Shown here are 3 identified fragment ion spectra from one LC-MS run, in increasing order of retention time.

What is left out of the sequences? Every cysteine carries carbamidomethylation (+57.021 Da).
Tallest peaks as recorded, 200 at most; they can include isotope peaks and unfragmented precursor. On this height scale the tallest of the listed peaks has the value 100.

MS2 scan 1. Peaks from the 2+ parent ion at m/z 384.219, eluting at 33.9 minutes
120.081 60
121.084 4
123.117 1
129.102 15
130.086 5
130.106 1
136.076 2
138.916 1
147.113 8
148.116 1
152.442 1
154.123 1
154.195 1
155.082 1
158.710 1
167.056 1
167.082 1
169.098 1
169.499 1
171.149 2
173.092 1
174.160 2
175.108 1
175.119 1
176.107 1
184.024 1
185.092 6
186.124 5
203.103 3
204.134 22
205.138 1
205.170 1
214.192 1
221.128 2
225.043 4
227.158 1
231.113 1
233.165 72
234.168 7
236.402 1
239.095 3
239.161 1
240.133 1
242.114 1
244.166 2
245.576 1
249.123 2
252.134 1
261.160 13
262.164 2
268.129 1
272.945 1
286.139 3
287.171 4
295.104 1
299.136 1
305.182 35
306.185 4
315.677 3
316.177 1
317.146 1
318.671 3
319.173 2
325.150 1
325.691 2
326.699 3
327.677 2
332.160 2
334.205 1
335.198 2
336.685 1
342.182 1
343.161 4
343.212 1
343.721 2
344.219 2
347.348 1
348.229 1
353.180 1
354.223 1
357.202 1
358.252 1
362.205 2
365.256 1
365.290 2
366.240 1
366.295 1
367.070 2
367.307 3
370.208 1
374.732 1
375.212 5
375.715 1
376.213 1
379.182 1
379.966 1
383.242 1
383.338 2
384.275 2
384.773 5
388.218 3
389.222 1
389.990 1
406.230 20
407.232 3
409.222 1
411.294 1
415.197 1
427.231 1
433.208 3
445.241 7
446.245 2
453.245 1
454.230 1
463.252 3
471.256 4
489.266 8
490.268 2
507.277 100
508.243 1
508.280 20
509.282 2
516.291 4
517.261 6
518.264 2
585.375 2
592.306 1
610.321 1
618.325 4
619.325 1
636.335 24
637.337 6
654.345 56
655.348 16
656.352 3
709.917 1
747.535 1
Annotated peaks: 147.113 is y1, 204.134 is y2, 305.182 is y3, 406.230 is y4, 507.277 is y5, 654.345 is y6, 327.677 is y6(2+), 261.160 is b2, 362.205 is b3, 463.252 is b4, 129.102 is y1-H2O, 130.086 is y1-NH3, 186.124 is y2-H2O, 287.171 is y3-H2O, 388.218 is y4-H2O, 489.266 is y5-H2O, 636.335 is y6-H2O, 318.671 is y6-H2O(2+), 445.241 is b4-H2O, 233.165 is a2, 375.212 is parent-H2O(2+), 175.108 is internal TT-CO, 185.092 is internal TT-H2O, 203.103 is internal TT, 221.128 is internal FT-CO, 231.113 is internal FT-H2O, 249.123 is internal FT, 120.081 is imm. F, 121.084 is imm. F isotope, 130.106 is y1-H2O isotope, 148.116 is y1 isotope, 205.138 is y2 isotope, 234.168 is a2 isotope, 262.164 is b2 isotope, 306.185 is y3 isotope, 319.173 is y6-H2O(2+) isotope, 375.715 is parent-H2O(2+) isotope, 376.213 is parent-H2O(2+) 2nd isotope, 389.222 is y4-H2O isotope, 407.232 is y4 isotope, 446.245 is b4-H2O isotope, 490.268 is y5-H2O isotope, 508.280 is y5 isotope, 509.282 is y5 2nd isotope, 637.337 is y6-H2O isotope, 655.348 is y6 isotope, 656.352 is y6 2nd isotope
Rank 1: LFTTTGK
Conf.: very strong
Other candidates: none
Calculated mass: 766.4225 Da
Backbone bonds with an ion: 6 of 6

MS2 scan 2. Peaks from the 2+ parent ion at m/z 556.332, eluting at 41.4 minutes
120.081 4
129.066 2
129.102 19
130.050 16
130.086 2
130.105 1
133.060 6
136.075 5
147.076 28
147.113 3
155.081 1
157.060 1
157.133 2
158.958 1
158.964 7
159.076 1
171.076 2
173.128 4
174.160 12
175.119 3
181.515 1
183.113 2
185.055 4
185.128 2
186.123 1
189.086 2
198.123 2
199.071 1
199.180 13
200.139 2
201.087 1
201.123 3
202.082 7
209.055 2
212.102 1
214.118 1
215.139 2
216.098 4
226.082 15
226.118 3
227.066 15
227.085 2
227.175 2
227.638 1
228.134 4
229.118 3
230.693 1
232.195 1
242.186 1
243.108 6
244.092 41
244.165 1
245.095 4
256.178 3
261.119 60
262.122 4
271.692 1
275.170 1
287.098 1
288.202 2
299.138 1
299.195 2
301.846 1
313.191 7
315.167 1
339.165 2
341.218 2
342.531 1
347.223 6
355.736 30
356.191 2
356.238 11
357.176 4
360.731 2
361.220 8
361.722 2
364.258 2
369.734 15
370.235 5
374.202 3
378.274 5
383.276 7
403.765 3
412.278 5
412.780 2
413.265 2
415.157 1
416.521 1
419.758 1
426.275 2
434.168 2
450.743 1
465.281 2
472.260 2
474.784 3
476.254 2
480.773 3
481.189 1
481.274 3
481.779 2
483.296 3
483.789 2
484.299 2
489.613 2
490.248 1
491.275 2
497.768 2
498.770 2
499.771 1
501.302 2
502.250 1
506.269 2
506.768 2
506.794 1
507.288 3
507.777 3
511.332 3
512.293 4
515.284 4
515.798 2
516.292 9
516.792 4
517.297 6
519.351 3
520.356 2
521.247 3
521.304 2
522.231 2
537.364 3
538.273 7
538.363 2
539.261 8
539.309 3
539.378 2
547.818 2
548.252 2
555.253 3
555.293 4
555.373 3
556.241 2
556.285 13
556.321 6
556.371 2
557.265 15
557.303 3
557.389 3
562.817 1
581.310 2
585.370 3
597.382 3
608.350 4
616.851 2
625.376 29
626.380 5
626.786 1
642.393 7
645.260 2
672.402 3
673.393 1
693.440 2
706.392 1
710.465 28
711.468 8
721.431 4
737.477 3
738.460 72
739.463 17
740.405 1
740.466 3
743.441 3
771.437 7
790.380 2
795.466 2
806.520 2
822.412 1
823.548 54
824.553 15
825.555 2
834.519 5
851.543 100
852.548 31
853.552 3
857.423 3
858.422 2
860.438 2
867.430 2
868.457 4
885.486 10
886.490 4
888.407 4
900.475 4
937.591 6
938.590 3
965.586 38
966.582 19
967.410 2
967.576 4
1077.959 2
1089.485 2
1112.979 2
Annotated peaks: 147.076 is y1, 261.119 is y2, 374.202 is y3, 885.486 is y7, 227.175 is b2, 383.276 is b3, 511.332 is b4, 625.376 is b5, 313.191 is b5(2+), 738.460 is b6, 369.734 is b6(2+), 851.543 is b7, 426.275 is b7(2+), 965.586 is b8, 483.296 is b8(2+), 129.066 is y1-H2O, 130.050 is y1-NH3, 243.108 is y2-H2O, 244.092 is y2-NH3, 356.191 is y3-H2O, 357.176 is y3-NH3, 868.457 is y7-NH3, 491.275 is y8-NH3(2+), 608.350 is b5-NH3, 721.431 is b6-NH3, 360.731 is b6-H2O(2+), 361.220 is b6-NH3(2+), 834.519 is b7-NH3, 474.784 is b8-NH3(2+), 199.180 is a2, 597.382 is a5, 710.465 is a6, 823.548 is a7, 937.591 is a8, 547.818 is parent-NH3(2+), 200.139 is internal NL-CO, 228.134 is internal NL, 341.218 is internal NLI, 512.293 is internal IRQN, 245.095 is y2-NH3 isotope, 262.122 is y2 isotope, 361.722 is b6-NH3(2+) isotope, 370.235 is b6(2+) isotope, 626.380 is b5 isotope, 711.468 is a6 isotope, 739.463 is b6 isotope, 740.466 is b6 2nd isotope, 824.553 is a7 isotope, 825.555 is a7 2nd isotope, 852.548 is b7 isotope, 853.552 is b7 2nd isotope, 886.490 is y7 isotope, 938.590 is a8 isotope, 966.582 is b8 isotope
Rank 1: LIRQNLINQ
Conf.: very strong
Other candidates: none
Calculated mass: 1110.6509 Da
Backbone bonds with an ion: 7 of 8

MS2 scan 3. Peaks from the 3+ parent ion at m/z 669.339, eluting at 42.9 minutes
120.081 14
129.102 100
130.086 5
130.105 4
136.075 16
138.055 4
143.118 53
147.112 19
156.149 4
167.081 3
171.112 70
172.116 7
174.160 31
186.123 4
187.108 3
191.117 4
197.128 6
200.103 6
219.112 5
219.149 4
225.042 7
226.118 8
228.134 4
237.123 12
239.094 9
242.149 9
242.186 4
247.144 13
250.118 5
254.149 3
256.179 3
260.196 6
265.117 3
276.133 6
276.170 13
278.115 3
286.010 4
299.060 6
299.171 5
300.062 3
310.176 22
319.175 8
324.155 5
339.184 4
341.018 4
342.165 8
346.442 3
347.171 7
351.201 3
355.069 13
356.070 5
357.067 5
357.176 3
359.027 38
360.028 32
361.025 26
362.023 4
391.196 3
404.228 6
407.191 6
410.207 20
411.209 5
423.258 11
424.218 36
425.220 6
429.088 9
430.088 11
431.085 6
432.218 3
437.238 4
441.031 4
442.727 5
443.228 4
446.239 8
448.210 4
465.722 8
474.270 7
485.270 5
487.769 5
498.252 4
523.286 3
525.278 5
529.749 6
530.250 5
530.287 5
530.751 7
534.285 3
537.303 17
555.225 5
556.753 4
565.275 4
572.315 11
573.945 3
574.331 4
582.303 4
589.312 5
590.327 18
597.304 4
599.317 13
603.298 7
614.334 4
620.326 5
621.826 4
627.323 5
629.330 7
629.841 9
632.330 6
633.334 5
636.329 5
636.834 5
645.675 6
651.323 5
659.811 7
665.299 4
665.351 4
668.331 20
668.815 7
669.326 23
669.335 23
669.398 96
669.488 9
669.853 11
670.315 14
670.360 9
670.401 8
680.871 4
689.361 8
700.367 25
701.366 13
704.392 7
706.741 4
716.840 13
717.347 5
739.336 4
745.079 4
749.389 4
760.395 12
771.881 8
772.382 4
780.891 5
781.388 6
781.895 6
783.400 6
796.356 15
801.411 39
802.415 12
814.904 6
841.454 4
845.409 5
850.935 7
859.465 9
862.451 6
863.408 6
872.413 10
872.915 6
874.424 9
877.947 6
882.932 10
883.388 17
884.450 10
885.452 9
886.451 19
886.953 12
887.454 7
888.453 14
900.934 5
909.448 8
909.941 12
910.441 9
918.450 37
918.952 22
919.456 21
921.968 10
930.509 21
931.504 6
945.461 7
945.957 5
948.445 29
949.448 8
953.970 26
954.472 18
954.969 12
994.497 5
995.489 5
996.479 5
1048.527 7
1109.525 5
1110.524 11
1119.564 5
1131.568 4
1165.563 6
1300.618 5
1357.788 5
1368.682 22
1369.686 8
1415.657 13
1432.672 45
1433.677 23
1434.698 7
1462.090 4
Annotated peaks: 147.112 is y1, 310.176 is y2, 424.218 is y3, 537.303 is y4, 700.367 is y5, 801.411 is y6, 948.445 is y7, 1432.672 is y12, 716.840 is y12(2+), 780.891 is y13(2+), 882.932 is y15(2+), 918.450 is y16(2+), 953.970 is y17(2+), 171.112 is b2, 242.149 is b3, 299.171 is b4, 446.239 is b5, 574.331 is b6, 859.465 is b9, 930.509 is b10, 603.298 is b12(2+), 129.102 is y1-H2O, 130.086 is y1-NH3, 407.191 is y3-NH3, 783.400 is y6-H2O, 884.450 is y7-CH4SO, 465.722 is y7-H2O(2+), 529.749 is y8-H2O(2+), 565.275 is y9-H2O(2+), 1368.682 is y12-CH4SO, 1415.657 is y12-NH3, 771.881 is y13-H2O(2+), 850.935 is y15-CH4SO(2+), 874.424 is y15-NH3(2+), 886.451 is y16-CH4SO(2+), 909.448 is y16-H2O(2+), 909.941 is y16-NH3(2+), 921.968 is y17-CH4SO(2+), 945.461 is y17-NH3(2+), 841.454 is b9-H2O, 143.118 is a2, 669.335 is parent(3+), 200.103 is internal AQ, 228.134 is internal IN, 237.123 is internal TY-CO, 250.118 is internal NY-CO, 265.117 is internal TY, 276.133 is internal AGF, 276.170 is internal FK, 278.115 is internal NY, 347.171 is internal AAGF, 357.176 is internal PTSA, 391.196 is internal YIN, 404.228 is internal AGFK, 474.270 is internal FKPT, 120.081 is imm. F, 136.075 is imm. Y, 130.105 is y1-H2O isotope, 172.116 is b2 isotope, 425.220 is y3 isotope, 530.250 is y8-H2O(2+) isotope, 701.366 is y5 isotope, 717.347 is y12(2+) isotope, 772.382 is y13-H2O(2+) isotope, 781.388 is y13(2+) isotope, 781.895 is y13(2+) 2nd isotope, 802.415 is y6 isotope, 885.452 is y7-CH4SO isotope, 886.953 is y16-CH4SO(2+) isotope, 887.454 is y16-CH4SO(2+) 2nd isotope, 910.441 is y16-NH3(2+) isotope, 918.952 is y16(2+) isotope, 919.456 is y16(2+) 2nd isotope, 931.504 is b10 isotope, 945.957 is y17-NH3(2+) isotope, 949.448 is y7 isotope, 954.472 is y17(2+) isotope, 954.969 is y17(2+) 2nd isotope, 1369.686 is y12-CH4SO isotope, 1433.677 is y12 isotope
Rank 1: VAAGFKPTSAQM[+15.9949]TYINYK
Conf.: very strong
Other candidates: none
Calculated mass: 2004.9979 Da
Backbone bonds with an ion: 15 of 17

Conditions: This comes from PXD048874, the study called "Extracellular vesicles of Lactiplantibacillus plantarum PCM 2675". Proteins carried in extracellular vesicles of the probiotic Lactiplantibacillus plantarum PCM 2675 were identified by shotgun proteomics. Vesicles were isolated from cells grown on MRS agar, and two biological replicates were analysed; there is no comparison group in this dataset. Peptides were generated by digestion with trypsin. Instrument for these spectra: Q Exactive HF.